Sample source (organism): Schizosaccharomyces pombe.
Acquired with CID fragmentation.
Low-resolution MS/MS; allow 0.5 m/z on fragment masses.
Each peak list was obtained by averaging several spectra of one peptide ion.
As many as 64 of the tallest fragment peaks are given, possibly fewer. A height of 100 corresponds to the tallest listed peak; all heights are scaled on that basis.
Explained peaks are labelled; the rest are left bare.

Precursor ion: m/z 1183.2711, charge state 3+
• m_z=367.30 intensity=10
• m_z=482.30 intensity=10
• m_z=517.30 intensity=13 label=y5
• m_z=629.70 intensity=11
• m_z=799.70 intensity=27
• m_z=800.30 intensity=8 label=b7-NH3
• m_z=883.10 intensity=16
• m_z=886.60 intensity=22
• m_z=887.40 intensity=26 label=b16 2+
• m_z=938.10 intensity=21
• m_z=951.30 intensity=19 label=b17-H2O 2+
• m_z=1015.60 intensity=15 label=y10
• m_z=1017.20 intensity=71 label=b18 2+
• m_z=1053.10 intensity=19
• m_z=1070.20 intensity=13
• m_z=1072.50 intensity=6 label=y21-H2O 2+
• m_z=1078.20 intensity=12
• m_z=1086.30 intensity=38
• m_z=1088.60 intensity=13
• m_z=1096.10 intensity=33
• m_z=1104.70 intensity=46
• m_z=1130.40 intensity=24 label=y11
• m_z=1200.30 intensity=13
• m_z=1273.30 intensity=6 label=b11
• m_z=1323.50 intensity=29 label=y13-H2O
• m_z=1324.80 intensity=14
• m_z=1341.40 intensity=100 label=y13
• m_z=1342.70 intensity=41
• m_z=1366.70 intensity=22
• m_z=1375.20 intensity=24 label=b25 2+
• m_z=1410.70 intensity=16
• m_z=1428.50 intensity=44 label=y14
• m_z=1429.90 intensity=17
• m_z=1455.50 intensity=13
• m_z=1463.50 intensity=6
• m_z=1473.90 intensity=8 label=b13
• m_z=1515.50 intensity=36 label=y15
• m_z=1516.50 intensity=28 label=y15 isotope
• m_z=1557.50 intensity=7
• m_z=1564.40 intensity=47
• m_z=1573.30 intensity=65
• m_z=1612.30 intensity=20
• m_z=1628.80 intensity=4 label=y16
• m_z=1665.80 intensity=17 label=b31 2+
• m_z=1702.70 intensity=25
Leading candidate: WLPVHSPETILISVISM[+15.9949]LSSPNDESPANIDAAK, 90%
Mods: oxidation on M17 | Explained intensity: 44% | Bonds covered: 12 of 32 | Source protein: Ubiquitin-conjugating enzyme E2 15 (ubc15, Q9Y818) | Location: 111-143 | Organism: Schizosaccharomyces pombe | Residues whose order the peaks leave open: W1-L11, I12-S13, V14-S16, P21-N22, E24-S25, P26-N28, I29-A31, A32-K33